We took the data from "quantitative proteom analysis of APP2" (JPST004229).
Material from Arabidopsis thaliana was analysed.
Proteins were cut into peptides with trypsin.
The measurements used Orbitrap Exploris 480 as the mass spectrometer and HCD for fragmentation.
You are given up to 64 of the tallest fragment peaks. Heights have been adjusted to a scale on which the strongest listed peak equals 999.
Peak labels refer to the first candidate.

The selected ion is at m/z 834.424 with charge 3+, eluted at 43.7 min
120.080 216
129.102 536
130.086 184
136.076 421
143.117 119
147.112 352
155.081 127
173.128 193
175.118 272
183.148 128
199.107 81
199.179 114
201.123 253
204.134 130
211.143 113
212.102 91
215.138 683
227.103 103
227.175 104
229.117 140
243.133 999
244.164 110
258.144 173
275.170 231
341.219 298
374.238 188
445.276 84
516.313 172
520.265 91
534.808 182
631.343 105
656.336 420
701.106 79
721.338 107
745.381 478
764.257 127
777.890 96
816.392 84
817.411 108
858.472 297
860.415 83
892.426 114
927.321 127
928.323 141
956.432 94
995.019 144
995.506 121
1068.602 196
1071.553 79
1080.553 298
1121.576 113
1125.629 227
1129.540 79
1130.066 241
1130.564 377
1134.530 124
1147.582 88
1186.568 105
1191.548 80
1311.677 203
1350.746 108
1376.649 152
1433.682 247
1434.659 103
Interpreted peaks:
m/z 147.112: y1
m/z 275.170: y2
m/z 374.238: y3
m/z 445.276: y4
m/z 516.313: y5
m/z 631.343: y6
m/z 745.381: y7
m/z 858.472: y8
m/z 1068.602: y10
m/z 534.808: y10++
m/z 1125.629: y11
m/z 1080.553: y21++
m/z 1130.066: y22++
m/z 243.133: b2
m/z 1376.649: b13
m/z 1433.682: b14
m/z 129.102: y1-H2O
m/z 130.086: y1-NH3
m/z 258.144: y2-NH3
m/z 1121.576: y22-NH3++
m/z 1129.540: b11-H2O
m/z 215.138: a2
m/z 155.081: GP internal
m/z 183.148: PL-CO internal
m/z 199.179: LI-CO internal
m/z 201.123: EV-CO internal
m/z 211.143: PL internal
m/z 227.175: LI internal
m/z 229.117: EV internal
m/z 341.219: LIN internal
m/z 120.080: imm(F)
m/z 1130.564: y22++ 13C
Top hit: LEVGDGFRDGTTQGPLINDAAVQK
Certainty: 99%
Molecular formula: C107H173N31O38; Theoretical neutral mass: 2500.2558 Da; Share of listed intensity explained: 65%; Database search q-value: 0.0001